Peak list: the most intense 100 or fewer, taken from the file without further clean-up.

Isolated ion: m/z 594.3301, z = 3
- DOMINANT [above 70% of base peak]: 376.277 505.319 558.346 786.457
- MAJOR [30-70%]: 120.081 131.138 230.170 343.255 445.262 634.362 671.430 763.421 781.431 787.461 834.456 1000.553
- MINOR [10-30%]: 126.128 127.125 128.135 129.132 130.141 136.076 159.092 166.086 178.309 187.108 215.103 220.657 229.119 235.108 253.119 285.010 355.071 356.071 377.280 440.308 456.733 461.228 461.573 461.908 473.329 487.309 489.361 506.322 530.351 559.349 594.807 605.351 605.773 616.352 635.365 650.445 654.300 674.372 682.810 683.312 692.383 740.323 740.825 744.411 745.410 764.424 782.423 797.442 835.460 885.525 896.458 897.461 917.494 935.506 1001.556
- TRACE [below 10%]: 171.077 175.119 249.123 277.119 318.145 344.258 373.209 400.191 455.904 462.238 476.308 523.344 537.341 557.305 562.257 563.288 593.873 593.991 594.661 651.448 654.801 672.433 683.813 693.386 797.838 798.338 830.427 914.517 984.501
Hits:
* [+229.1629]-SQIIDVDFEEK[+229.1629] (confidence 0.99)
PTMs: a TMT 6/10/11-plex tag on the N-terminus and a TMT 6/10/11-plex tag on K11 | Theoretical neutral mass: 1779.9660 Da | Error: +1.4 ppm | Matched intensity: 57% | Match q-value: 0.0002 | Precursor neutral mass: 1779.968 Da
Peak labels: 120.08 immonium F | 126.13 tag reporter | 127.13 tag reporter | 128.14 tag reporter | 129.13 tag reporter | 130.14 tag reporter | 131.14 tag reporter | 187.11 DV-CO internal | 215.10 DV internal | 229.12 ID internal | 230.17 intact tag | 249.12 FE-CO internal | 277.12 FE internal | 376.28 y1 | 377.28 y1 iso1 | 445.26 b2 | 487.31 y2-H2O | 505.32 y2 | 506.32 y2 iso1 | 530.35 a3 | 558.35 b3 | 559.35 b3 iso1 | 616.35 y3-H2O | 634.36 y3 | 635.37 y3 iso1 | 671.43 b4 | 672.43 b4 iso1 | 763.42 y4-H2O | 764.42 y4-H2O iso1 | 781.43 y4 | 786.46 b5 | 787.46 b5 iso1 | 885.53 b6 | 896.46 y5 | 897.46 y5 iso1 | 1000.55 b7 | 1001.56 b7 iso1

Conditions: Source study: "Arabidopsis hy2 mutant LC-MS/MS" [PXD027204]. In terms of species, the sample is from Arabidopsis thaliana. Sample details: strain: Col-4; material: seedlings; genotype: wild type; medium: half-strength Murashige and Skoog, 1% sucrose, agar; fraction: 5. Protein cleavage by trypsin. The measurements used Orbitrap Fusion Lumos as the mass spectrometer and HCD for fragmentation.